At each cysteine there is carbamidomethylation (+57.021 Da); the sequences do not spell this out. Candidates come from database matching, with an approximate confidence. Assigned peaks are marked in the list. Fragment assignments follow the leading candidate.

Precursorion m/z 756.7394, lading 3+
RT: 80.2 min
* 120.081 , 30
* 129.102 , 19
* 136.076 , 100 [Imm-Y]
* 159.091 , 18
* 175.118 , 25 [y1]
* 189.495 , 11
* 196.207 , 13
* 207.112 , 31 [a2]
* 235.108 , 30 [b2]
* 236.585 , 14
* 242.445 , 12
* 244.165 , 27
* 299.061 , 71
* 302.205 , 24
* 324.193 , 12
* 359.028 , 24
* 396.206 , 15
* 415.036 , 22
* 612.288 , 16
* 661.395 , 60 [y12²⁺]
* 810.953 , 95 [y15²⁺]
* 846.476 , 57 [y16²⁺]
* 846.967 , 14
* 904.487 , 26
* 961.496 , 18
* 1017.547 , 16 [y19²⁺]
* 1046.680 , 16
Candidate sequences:
1. YALNDAPSDLLTRPLPEAVGR, probability 0.90
PTMs: none | Intensity explained: 51% | Backbone bonds with an ion: 5 of 20 | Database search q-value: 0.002 | Protein's organism: Phaeodactylum tricornutum | Neutral mass: 2267.196 Da | Residues the ladder does not order: Y1-A2, L3-D5, P7-D9, L10-G20

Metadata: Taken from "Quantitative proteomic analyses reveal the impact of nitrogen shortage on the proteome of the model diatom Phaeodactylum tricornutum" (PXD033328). Sample organism: Phaeodactylum tricornutum. Conditions of this sample: strain: Pt1 CCMP2561; material: cells; time: 7 days. For digestion, trypsin was used. The instrument was Q Exactive HF, and the fragmentation method was HCD.